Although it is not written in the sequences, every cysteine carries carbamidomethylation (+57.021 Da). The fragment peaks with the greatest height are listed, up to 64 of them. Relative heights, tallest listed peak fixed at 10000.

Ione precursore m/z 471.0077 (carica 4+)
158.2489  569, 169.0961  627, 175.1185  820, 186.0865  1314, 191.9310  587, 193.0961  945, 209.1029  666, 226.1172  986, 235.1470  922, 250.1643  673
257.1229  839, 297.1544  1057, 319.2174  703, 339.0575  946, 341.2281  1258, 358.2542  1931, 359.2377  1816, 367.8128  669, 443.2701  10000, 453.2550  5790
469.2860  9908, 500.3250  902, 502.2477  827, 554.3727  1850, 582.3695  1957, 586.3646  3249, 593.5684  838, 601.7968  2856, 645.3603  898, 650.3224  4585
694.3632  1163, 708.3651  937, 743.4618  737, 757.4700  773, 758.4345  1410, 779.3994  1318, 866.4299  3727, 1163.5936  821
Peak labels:
175.12 y1+
708.37 y5+
779.40 y6+
866.43 y7+
502.25 y8++
601.80 y11++
650.32 y12++
341.23 b3+
469.29 b4+
235.15 b4++
582.37 b5+
554.37 a5+
209.10 AH internal
226.12 PGA internal
297.15 PGAA internal
Candidates:
#1 RAIQIPGAAHSALEYQR: secure
Error: +0.0 ppm
Intensity explained: 47%
Bonds covered: 9 of 16
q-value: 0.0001
Protein match: Epoxide hydrolase EphE (ephE, I7FMD4)
Neutral mass: 1880.002 Da
Order taken from the database: R1-I3, G7-A9, L13-Q16

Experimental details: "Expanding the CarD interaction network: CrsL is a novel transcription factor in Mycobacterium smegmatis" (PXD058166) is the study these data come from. Taxonomy: Mycolicibacterium smegmatis. Sample details: material: cells; genotype: ApeB-FLAG; treatment: anhydrotetracycline induction; dose: 10 ng/mL anhydrotetracycline; time: stationary phase (24 h); medium: Middlebrook 7H9 with 0.2% glycerol and 0.05% Tween 80; extract: anti-FLAG immunoprecipitation eluate. Digestion of the proteins employed trypsin. The fragmentation method was HCD, and the measurements were made on Orbitrap Fusion Lumos.